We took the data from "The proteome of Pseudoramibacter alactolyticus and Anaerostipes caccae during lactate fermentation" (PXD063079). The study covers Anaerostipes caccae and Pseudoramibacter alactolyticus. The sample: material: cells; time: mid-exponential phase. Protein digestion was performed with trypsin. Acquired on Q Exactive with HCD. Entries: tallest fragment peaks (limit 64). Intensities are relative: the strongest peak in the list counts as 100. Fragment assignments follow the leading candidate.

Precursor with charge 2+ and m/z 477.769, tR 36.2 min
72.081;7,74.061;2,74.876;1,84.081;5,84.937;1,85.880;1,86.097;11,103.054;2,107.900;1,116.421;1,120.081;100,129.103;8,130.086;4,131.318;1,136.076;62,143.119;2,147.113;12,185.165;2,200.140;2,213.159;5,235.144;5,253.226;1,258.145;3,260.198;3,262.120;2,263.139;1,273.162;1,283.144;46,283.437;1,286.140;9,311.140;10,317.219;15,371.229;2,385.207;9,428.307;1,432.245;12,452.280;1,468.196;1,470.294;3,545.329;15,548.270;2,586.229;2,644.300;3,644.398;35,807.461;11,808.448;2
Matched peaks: y1 (147.113) | y2 (260.198) | y3 (317.219) | y4 (432.245) | y5 (545.329) | y6 (644.398) | y7 (807.461) | b2 (311.140) | y1-18 (129.103) | y1-17 (130.086) | a2 (283.144) | VI-28 internal (185.165) | VI internal (213.159) | YV-28 internal (235.144) | YV internal (263.139) | IDG internal (286.140) | VIDG internal (385.207) | immonium V (72.081) | immonium K-17 (84.081) | immonium L/I (86.097) | immonium F (120.081) | immonium Y (136.076)
Proposed sequence: FYVIDGIK
Estimated probability: 99%
PTMs: none
Molecular formula: C47H71N9O12
Calculated monoisotopic mass: 953.5222 Da
Matched intensity: 90%
Bond coverage: 7 of 7
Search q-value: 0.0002
Observed mass: 953.523 Da